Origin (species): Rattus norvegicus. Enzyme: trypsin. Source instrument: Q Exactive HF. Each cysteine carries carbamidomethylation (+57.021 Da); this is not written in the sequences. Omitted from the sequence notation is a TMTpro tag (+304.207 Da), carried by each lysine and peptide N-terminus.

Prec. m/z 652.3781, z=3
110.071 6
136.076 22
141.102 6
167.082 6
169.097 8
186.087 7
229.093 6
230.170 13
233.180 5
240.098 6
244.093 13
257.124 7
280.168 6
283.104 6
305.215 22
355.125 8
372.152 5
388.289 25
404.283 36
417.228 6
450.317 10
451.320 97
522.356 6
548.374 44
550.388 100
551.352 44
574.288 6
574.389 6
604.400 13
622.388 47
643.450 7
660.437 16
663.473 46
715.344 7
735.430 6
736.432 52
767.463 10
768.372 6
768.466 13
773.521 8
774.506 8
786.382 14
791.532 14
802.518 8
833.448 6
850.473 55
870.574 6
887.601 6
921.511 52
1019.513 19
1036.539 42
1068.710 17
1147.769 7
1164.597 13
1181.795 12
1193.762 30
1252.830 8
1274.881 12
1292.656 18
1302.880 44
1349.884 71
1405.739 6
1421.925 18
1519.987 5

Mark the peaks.
186.09 (internal AN); 229.09 (internal NN); 244.09 (internal DQ); 257.12 (internal QQ); 305.22 (whole tag); 372.15 (internal DQQ); 404.28 (b1); 451.32 (y1); 550.39 (y2); 551.35 (b2); 622.39 (b3); 663.47 (y3); 736.43 (b4); 773.52 (y4-H2O); 774.51 (y4-NH3); 791.53 (y4); 833.45 (b5-NH3); 850.47 (b5); 921.51 (b6); 1019.51 (b7-NH3); 1036.54 (b7); 1164.60 (b8); 1292.66 (b9); 1405.74 (b10)

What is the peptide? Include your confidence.
VFANNADQQLVK (prob. 0.99)

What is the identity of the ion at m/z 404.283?
m/z 404.283: b1, the first residue (V), charge 1+.